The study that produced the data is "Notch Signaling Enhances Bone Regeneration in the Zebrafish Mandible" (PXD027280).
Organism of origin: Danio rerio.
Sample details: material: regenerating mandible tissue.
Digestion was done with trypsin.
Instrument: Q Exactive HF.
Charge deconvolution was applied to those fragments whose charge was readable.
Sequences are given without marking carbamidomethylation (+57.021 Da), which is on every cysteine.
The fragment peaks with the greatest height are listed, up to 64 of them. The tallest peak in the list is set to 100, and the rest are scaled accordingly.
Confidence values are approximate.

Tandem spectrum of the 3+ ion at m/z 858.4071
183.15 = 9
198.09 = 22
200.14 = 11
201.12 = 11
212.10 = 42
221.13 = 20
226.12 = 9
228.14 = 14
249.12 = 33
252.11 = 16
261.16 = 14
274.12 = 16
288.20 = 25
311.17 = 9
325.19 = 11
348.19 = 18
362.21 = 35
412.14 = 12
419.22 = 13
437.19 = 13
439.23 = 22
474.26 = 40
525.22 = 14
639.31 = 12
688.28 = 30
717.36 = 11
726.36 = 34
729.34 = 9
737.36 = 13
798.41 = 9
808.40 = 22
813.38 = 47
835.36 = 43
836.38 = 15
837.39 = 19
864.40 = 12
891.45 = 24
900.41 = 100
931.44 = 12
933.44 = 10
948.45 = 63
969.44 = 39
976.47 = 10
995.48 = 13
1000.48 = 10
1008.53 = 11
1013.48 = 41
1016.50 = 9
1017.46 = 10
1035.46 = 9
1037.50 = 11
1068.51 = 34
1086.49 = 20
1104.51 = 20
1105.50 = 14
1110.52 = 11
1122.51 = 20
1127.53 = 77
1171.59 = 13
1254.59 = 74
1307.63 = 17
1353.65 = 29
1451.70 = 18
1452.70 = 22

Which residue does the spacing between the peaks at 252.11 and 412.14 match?
The two peaks differ by 160.03; this matches cysteine (C) with carbamidomethylation, residue mass 160.03.

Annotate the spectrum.
261.16: y2
348.19: y3
419.22: y4
639.31: y6
813.38: y8
900.41: y9
1013.48: y10
1127.53: y11
1451.70: y14
726.36: y14++
252.11: b2
412.14: b3
525.22: b4
688.28: b5
835.36: b6
948.45: b7
1035.46: b8
1122.51: b9
995.48: y10-H2O
1110.52: y11-NH3
717.36: y14-H2O++
1016.50: y19-NH3++
1017.46: b8-H2O
1104.51: b9-H2O
1105.50: b9-NH3
200.14: int. NI-CO
201.12: int. LS
212.10: int. PN
228.14: int. NI
274.12: int. CL
325.19: int. PNI
437.19: int. CLY
439.23: int. PNIN
1452.70: y14 isotope

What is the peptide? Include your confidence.
  NHCLYFLSSPNINLSSSGYASNK - 0.99

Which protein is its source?
Ryanodine receptor 3 isoform X1 (ryr3, A0A8M3ALN1), residues 2882 to 2904.

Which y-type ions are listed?
y2, y3, y4, y6, y8, y9, y10, y11 and y14.